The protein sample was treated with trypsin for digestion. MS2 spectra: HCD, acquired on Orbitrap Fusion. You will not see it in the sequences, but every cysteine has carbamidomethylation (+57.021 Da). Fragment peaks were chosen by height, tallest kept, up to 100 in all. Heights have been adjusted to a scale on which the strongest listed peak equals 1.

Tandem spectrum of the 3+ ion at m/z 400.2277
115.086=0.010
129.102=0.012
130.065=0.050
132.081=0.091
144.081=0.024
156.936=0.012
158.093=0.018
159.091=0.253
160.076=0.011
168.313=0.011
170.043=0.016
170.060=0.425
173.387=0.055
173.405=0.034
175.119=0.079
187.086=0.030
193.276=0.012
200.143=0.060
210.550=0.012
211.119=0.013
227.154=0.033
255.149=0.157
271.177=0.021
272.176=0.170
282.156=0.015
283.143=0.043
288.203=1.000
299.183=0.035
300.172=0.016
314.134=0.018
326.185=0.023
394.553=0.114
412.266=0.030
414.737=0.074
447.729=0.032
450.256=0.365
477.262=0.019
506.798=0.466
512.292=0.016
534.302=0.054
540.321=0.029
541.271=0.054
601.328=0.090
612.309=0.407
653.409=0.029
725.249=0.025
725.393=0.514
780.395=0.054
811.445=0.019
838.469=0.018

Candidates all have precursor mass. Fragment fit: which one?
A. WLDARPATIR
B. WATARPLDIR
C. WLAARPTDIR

Best fit: C
Count the b and y ions that match: 5 for A, 3 for B and 7 for C.

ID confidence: 99%
Matched peaks:
mz,ion
158.09,y1-NH3
159.09,imm. W
175.12,y1
271.18,y2-NH3
272.18,a2
288.20,y2
299.18,internal-AAR
300.17,b2
314.13,internal-PTD
394.55,precursor-NH3³⁺
412.27,internal-LAAR
414.74,y7²⁺
447.73,b8-NH3²⁺
450.26,y8²⁺
506.80,y9²⁺
601.33,y5
811.45,y7-NH3